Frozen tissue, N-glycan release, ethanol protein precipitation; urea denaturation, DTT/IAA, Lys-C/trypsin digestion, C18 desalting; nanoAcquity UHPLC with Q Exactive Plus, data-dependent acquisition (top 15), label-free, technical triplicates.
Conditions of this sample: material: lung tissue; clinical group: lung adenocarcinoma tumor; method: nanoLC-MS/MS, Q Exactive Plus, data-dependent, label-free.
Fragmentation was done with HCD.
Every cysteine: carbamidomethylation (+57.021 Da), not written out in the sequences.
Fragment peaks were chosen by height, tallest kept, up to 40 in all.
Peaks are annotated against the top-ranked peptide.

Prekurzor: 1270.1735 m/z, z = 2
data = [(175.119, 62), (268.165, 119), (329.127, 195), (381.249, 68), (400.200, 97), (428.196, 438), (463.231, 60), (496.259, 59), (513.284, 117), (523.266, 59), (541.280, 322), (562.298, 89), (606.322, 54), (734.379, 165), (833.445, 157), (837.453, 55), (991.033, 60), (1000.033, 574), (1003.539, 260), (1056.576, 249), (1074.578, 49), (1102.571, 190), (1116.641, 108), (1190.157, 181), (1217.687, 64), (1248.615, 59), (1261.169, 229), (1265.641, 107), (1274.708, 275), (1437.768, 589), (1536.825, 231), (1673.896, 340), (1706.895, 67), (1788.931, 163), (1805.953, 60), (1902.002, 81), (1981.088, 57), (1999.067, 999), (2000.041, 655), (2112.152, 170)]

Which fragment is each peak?
y19 = 1999.07; y14 = 1437.77; y19++ = 1000.03; b4 = 428.20; y16 = 1673.90; b5 = 541.28; y13 = 1274.71; y20++ = 1056.58; y15 = 1536.83; precursor-H2O++ = 1261.17; b3 = 329.13; b10 = 1102.57; y23++ = 1190.16; y20 = 2112.15; y7 = 734.38; y17 = 1788.93; y8 = 833.45; internal PAV = 268.17; a5 = 513.28; y11 = 1116.64; b11 = 1265.64; a4 = 400.20; internal PIDHV = 562.30; y18 = 1902.00; internal PAVL = 381.25; b16 = 1706.90; y12 = 1217.69; y1 = 175.12; internal PIDH = 463.23; b17 = 1805.95; y19-H2O++ = 991.03; b5-H2O = 523.27; y16++ = 837.45; y5 = 606.32; a10 = 1074.58

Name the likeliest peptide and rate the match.
#1 CPAVLPIDHVYGTLGIVGATTTQR, 99%

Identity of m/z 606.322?
m/z 606.322, ion y5, the last 5 residues (TTTQR), charge 1+.